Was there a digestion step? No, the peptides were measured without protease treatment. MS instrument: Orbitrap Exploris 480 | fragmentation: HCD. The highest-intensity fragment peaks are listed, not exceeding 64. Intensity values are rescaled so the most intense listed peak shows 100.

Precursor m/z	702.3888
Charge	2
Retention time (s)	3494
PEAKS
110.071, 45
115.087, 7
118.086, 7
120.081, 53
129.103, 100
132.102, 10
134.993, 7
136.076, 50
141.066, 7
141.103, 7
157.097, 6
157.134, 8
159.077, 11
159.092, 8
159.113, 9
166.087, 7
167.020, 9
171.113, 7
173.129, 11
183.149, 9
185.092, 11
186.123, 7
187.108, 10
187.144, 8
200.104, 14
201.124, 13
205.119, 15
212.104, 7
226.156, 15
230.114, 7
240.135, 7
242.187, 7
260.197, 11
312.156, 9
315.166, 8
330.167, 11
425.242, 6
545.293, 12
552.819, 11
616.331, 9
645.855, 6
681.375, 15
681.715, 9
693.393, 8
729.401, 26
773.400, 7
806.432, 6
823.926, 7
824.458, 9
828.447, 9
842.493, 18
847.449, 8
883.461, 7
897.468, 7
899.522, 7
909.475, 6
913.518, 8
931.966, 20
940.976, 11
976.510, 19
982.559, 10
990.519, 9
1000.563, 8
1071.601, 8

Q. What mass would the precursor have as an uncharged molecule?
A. It is 1402.763 Da, since (m/z − 1.00728) × 2 gives that value.

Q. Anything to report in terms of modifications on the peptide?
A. No, nothing to report.

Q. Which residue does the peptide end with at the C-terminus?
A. Residue: valine (V).

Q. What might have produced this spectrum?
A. SGTIKEILGTAQSV (99%)

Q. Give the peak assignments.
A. {"y(1)": 118.086, "y(2)": 205.119, "b(6)": 616.331, "b(7)": 729.401, "b(8)": 842.493, "b(9)": 899.522, "b(10)": 1000.563, "b(11)": 1071.601, "y(2)-H2O": 187.108, "y(3)-H2O": 315.166, "b(10)-H2O": 982.559, "parent-H2O++": 693.393}

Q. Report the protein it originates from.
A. Large ribosomal subunit protein uL11 (RPL12, P30050, Homo sapiens), residues 126 to 139.

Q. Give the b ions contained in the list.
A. b6, b7, b8, b9, b10 and b11.

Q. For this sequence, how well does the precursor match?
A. A theoretical m/z of 702.3907 puts the error at -2.6 ppm.

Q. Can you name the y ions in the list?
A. y1 and y2.